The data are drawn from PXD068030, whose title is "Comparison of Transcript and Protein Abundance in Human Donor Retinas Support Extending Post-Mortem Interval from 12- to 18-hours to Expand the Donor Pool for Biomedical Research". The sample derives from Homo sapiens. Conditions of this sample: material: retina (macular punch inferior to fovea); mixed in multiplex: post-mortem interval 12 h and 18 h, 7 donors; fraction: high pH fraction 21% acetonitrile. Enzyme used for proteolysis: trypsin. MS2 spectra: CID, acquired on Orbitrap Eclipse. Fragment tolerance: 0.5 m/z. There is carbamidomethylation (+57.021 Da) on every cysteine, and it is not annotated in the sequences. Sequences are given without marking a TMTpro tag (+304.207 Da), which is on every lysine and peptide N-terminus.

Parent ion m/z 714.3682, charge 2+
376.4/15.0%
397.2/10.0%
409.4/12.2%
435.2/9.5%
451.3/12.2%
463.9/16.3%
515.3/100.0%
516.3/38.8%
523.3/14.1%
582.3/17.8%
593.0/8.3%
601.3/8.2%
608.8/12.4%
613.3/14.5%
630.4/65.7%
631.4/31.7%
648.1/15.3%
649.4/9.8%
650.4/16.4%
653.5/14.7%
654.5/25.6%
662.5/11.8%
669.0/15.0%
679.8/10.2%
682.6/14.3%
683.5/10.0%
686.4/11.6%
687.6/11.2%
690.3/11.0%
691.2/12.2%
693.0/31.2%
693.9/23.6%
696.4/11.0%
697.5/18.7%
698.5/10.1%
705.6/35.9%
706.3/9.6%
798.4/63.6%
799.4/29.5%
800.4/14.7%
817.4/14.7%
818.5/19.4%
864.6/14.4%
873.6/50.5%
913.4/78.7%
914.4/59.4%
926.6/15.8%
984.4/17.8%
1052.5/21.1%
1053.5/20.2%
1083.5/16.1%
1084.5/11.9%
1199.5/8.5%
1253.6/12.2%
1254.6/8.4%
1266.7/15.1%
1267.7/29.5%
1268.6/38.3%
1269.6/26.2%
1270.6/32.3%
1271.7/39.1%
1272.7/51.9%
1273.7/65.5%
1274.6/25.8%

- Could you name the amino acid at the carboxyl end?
  Arginine (R).

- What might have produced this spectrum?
  AFCDDAVGLR (prob. 99%)

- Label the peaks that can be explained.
  b1+ 376.4, y5+ 515.3, y5+ iso1 516.3, b2+ 523.3, y6-NH3+ 613.3, y6+ 630.4, y6+ iso1 631.4, prec-H2O++ 705.6, b4+ 798.4, b4+ iso1 799.4, b5+ 913.4, b6+ 984.4, y9+ 1052.5, b7+ 1083.5, b7+ iso1 1084.5, b9+ 1253.6, b9+ iso1 1254.6

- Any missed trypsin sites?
  The peptide contains none.

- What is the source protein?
  Rap1 GTPase-activating protein 2 (RAP1GAP2, Q684P5), residues 226 to 235.

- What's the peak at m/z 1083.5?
  m/z: 1083.5 | Ion: b7+ | Description: the first 7 residues (AFCDDAV), charge 1+